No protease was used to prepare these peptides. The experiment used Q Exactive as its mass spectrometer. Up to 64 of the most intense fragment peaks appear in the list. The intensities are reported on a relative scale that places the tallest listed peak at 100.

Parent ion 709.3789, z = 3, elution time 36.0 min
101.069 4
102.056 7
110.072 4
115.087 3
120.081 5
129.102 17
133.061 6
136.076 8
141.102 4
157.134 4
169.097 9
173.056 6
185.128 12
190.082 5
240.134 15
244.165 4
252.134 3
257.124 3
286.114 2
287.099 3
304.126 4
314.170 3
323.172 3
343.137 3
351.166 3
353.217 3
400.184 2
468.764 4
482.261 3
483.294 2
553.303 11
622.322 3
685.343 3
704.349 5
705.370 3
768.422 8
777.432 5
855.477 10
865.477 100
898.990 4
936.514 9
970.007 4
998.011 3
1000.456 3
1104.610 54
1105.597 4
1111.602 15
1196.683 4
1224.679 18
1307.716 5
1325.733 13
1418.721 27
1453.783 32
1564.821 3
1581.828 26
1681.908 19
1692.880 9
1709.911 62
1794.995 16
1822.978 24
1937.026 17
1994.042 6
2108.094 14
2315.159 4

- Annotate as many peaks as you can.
  1709.911 is b15+ | 1453.783 is b13+ | 1581.828 is b14+ | 1822.978 is b16+ | 1681.908 is a15+ | 1224.679 is b11+ | 1937.026 is b17+ | 1794.995 is a16+ | 1111.602 is b10+ | 1325.733 is b12+ | 855.477 is b8+ | 1692.880 is b15-NH3+ | 1994.042 is b18+ | 173.056 is y2-NH3+ | 133.061 is y1+ | 1307.716 is b12-H2O+ | 190.082 is y2+ | 304.126 is y3+ | 1196.683 is a11+ | 1564.821 is b14-NH3+ | 287.099 is y3-NH3+ | 286.114 is y3-H2O+ | 400.184 is y4-NH3+

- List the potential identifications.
  SRGRVAIDQQLTQQQLNGN - highly likely, 90%

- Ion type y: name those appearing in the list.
  y1, y2 and y3.